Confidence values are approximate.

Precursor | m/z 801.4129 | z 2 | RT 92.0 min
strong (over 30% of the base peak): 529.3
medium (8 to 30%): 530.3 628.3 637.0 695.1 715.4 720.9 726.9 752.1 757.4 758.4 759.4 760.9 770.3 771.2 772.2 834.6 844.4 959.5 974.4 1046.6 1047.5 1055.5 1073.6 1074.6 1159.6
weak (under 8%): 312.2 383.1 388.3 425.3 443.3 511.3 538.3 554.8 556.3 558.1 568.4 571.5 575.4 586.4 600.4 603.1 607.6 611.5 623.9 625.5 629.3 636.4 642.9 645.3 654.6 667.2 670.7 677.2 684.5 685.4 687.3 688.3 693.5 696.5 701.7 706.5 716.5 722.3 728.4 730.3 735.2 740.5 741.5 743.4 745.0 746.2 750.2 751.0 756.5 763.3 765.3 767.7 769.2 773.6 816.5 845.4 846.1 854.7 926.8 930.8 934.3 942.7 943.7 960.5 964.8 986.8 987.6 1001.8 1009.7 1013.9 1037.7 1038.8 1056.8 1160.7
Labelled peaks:
529.3	y4
628.3	y5
715.4	y6
844.4	y7
959.5	y8
1046.6	y9
1159.6	y10
637.0	y11²⁺
443.3	b4
556.3	b5
758.4	b7
974.4	b9
1073.6	b10
511.3	y4-H2O
312.2	b3-H2O
425.3	b4-H2O
538.3	b5-H2O
740.5	b7-H2O
1055.5	b10-H2O
530.3	y4+i
629.3	y5+i
845.4	y7+i
960.5	y8+i
1047.5	y9+i
1074.6	b10+i
1160.7	y10+i
Proposed sequence: LESILSDESVPWAR
Assignment confidence: 99%
Molecular formula: C71H112N18O24 | Calculated mass: 1600.8097 Da | Error: +1.0 ppm | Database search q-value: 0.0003 | Neutral mass: 1600.811 Da | Residues whose order the peaks leave open: L1-S3, P11-R14

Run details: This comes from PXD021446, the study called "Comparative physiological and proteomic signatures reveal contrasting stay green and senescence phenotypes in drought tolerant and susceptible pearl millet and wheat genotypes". Species listed for the study: Triticum aestivum and [Pennisetum] glaucum subsp. monodii. SDS/phenol protein extraction, SDS-PAGE pre-fractionation, in-gel trypsin digestion; 1 µg peptides on EASY-Spray C18 50 cm column, 90 min gradient, nESI-MS/MS on LTQ Orbitrap Elite, top-20 CID data-dependent acquisition; NSAF label-free quantification. Sample conditions: extract: total protein, SDS-PAGE pre-fractionated, in-gel tryptic digest. The proteins were cleaved with trypsin. The instrument was LTQ Orbitrap Elite, and the fragmentation method was CID. MS2 resolution: low (0.5 m/z tolerance).